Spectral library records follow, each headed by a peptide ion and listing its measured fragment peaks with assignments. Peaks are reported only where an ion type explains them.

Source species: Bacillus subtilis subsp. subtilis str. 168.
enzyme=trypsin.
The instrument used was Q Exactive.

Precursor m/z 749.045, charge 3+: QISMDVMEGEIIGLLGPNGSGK
101.071  8 a1
102.056  17 imm(E)
104.053  5 imm(M)
129.102  9 y1-H2O
143.118  6 int. IG-CO
147.113  3 y1
171.113  10 int. IG
187.071  16 int. EG
199.181  16 int. II-CO
201.125  3 int. IS
204.134  5 y2
214.155  13 a2
227.176  6 int. II
242.151  7 b2
269.125  4 int. GPN
284.196  8 int. IIG
311.175  3 b3-H2O
334.104  4 int. SMD
348.188  14 y4
462.228  3 y5
542.257  3 y6-NH3
559.283  25 y6
599.281  5 y7-NH3
616.306  100 y7
656.308  4 b6-H2O
674.314  5 b6
729.385  20 y8
899.494  39 y10
1012.572  17 y11
1102.449  3 b10-H2O
1103.438  13 b10-NH3
1120.461  13 b10
1233.541  6 b11
Confidence: 0.99